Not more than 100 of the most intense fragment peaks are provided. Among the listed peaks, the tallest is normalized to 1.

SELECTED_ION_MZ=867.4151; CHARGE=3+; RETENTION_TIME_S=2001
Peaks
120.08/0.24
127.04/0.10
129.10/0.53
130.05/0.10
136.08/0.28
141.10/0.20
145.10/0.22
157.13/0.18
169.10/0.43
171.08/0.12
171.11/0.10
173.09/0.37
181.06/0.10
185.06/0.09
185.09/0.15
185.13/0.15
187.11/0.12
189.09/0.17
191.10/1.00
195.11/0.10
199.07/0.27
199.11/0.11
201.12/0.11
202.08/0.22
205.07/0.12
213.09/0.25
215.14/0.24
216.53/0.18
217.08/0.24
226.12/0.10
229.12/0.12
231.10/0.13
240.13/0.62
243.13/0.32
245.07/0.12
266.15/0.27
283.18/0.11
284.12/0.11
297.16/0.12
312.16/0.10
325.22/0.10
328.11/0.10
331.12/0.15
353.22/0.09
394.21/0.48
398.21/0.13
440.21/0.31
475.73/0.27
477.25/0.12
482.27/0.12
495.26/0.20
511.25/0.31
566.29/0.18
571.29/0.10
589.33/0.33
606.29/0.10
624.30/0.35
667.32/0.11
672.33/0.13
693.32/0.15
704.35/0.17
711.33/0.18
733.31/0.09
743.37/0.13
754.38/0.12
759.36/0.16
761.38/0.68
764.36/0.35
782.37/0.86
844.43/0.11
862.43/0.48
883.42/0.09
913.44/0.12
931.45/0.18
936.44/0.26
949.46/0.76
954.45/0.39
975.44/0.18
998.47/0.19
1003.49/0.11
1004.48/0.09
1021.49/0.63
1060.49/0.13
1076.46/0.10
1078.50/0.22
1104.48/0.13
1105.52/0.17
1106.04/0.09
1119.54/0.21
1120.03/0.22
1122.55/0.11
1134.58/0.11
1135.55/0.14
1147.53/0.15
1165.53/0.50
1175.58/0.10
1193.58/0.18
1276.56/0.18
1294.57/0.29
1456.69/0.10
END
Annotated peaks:
- 145.10: a2+
- 173.09: b2+
- 191.10: y2+
- 240.13: APA internal
- 266.15: APP internal
- 297.16: PAQ internal
- 394.21: PPAQ internal
- 398.21: PAQT internal
- 495.26: PPAQT internal
- 566.29: b6+
- 589.33: y5+
- 624.30: PPAQTE internal
- 704.35: y6+
- 743.37: y7-H2O+
- 761.38: y7+
- 862.43: y8+
- 883.42: b9+
- 931.45: y9-H2O+
- 936.44: b10-H2O+
- 949.46: y9+
- 954.45: b10+
- 1060.49: y10-H2O+
- 1078.50: y10+
- 1105.52: b12-NH3+
- 1122.55: b12+
- 1147.53: y11-H2O+
- 1165.53: y11+
- 1193.58: b13+
- 1276.56: y12-H2O+
- 1294.57: y12+
Best hit: TAPPAQTESAPAAIESESTGDRLETA, probability 0.98
Modified residues: none
Formula: C107H174N30O45
Error: -0.6 ppm
Explained intensity: 43%
Bonds covered: 15 of 25
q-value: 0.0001
Residues the ladder does not order: T1-A2, P3-Q6, T7-S9, P11-A12, R22-E24, T25-A26

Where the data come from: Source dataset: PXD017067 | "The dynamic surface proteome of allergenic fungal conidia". Experimental condition: organism: Alternaria alternata; material: resting conidia. Peptides were generated by digestion with trypsin. Instrument = Q Exactive.